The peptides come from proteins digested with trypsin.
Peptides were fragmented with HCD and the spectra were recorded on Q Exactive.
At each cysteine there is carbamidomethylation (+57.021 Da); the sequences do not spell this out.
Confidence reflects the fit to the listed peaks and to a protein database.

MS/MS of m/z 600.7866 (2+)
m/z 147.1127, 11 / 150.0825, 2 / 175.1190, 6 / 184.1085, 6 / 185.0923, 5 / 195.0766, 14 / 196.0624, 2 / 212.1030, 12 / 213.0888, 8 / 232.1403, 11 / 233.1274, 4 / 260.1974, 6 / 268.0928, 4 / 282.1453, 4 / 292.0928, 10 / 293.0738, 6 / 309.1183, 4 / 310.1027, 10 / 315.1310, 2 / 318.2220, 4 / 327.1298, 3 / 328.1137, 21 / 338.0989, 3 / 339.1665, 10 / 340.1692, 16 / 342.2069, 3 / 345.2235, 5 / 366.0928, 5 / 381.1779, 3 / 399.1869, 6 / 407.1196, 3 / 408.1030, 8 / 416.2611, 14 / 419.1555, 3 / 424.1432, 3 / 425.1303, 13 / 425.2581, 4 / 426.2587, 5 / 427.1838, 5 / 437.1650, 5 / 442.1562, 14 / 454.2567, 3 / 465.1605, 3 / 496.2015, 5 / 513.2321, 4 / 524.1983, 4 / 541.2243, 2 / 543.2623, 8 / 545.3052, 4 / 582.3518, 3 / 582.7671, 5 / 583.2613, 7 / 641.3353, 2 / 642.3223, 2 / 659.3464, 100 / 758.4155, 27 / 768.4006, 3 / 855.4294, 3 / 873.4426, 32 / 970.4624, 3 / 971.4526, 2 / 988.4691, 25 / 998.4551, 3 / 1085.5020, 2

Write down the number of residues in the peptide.
Number of residues: 10.

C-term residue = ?
Leucine or isoleucine, i.e. L/I.

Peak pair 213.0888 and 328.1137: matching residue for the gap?
Gap: 115.0249 | Match: aspartate (D) | Residue mass: 115.0269

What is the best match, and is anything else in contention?
DPDVFSDRHI (confident)

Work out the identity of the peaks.
425.2581 = y(3), 873.4426 = y(7), 988.4691 = y(8), 543.2623 = y(9)(2+), 213.0888 = b(2), 328.1137 = b(3), 427.1838 = b(4), 855.4294 = y(7)-H2O, 970.4624 = y(8)-H2O, 971.4526 = y(8)-NH3, 195.0766 = b(2)-H2O, 310.1027 = b(3)-H2O, 185.0923 = a(2), 399.1869 = a(4)

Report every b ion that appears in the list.
b2, b3 and b4.

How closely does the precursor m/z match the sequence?
m/z (calc) = 600.7858; error = +1.3 ppm.

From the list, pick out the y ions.
y3, y7, y8 and y9.

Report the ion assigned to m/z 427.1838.
You are looking at b(4) at m/z 427.1838, which corresponds to the first 4 residues (DPDV), charge 1+.